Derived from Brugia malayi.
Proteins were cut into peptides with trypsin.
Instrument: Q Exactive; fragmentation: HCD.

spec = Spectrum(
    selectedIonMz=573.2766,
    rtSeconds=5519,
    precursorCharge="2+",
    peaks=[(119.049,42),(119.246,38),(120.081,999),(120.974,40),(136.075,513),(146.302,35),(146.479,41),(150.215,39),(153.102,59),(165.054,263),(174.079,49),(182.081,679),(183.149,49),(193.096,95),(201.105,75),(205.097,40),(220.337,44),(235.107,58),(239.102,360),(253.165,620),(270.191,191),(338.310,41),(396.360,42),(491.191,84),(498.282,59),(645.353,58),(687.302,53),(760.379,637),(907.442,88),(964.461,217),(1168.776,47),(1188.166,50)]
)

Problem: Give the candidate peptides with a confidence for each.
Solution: {"LRPMFDFGY": "very strong, 99%"}

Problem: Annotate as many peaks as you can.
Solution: 120.081 (immonium F), 136.075 (immonium Y), 182.081 (y1), 205.097 (internal FG), 239.102 (y2), 253.165 (b2-NH3), 270.191 (b2), 491.191 (internal PMFD), 498.282 (b4), 645.353 (b5), 760.379 (b6), 907.442 (b7), 964.461 (b8)

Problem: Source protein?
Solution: Prion-like-, putative (Bma-ketn-1, A0A4E9FQM8), residues 1316 to 1324.